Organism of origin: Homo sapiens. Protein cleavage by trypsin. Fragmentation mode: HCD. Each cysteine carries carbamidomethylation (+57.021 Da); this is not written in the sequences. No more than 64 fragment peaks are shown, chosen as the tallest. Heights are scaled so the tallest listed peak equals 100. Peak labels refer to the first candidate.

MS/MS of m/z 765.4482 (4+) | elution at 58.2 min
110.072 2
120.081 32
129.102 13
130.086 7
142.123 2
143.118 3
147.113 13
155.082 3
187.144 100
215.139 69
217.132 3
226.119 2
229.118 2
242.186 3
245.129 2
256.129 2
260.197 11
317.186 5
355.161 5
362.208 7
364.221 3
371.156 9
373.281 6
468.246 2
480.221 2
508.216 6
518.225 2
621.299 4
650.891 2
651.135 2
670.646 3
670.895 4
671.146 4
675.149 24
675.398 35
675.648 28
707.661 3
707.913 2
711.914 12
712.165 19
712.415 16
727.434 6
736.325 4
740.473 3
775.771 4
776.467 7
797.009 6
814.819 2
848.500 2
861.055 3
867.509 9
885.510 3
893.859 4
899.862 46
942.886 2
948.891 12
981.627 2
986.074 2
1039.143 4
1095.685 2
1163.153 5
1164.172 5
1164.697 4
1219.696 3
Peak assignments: 147.113 (y1 +K) | 260.197 (y2 +L) | 373.281 (y3 +L) | 187.144 (y3(2+)) | 727.434 (y7) | 364.221 (y7(2+)) | 885.510 (y9 +GT) | 740.473 (y14(2+)) | 797.009 (y15(2+) +L) | 861.055 (y16(2+) +K) | 981.627 (y18(2+) +QL) | 1039.143 (y19(2+) +D) | 1095.685 (y20(2+) +I) | 814.819 (y22(3+) +DH) | 848.500 (y23(3+) +T) | 867.509 (y24(3+) +G) | 899.862 (y25(3+) +P) | 675.149 (y25(4+)) | 948.891 (y26(3+) +F) | 711.914 (y26(4+)) | 215.139 (b2 +TL) | 362.208 (b3 +F) | 129.102 (y1-H2O) | 130.086 (y1-NH3) | 242.186 (y2-H2O) | 155.082 (internal-PG) | 217.132 (internal-FP-CO) | 226.119 (internal-PGA) | 229.118 (internal-ID) | 245.129 (internal-FP) | 256.129 (internal-PGT) | 355.161 (internal-PGAE) | 371.156 (internal-PGTD) | 468.246 (internal-PGAEL) | 508.216 (internal-PGTDH) | 621.299 (internal-PGTDHI) | 110.072 (immonium H) | 120.081 (immonium F) | 675.398 (y25(4+) iso1) | 675.648 (y25(4+) iso2) | 712.165 (y26(4+) iso1) | 712.415 (y26(4+) iso2)
Top hit: TLFPGTDHIDQLKLILRLVGTPGAELLK, 0.99
Monoisotopic mass: 3057.7590 Da
Precursor mass error: +1.5 ppm
Explained intensity: 88%
From protein: Mitogen-activated protein kinase 14 (MAPK14, Q16539)
Residues: 221-248
Observed mass: 3057.764 Da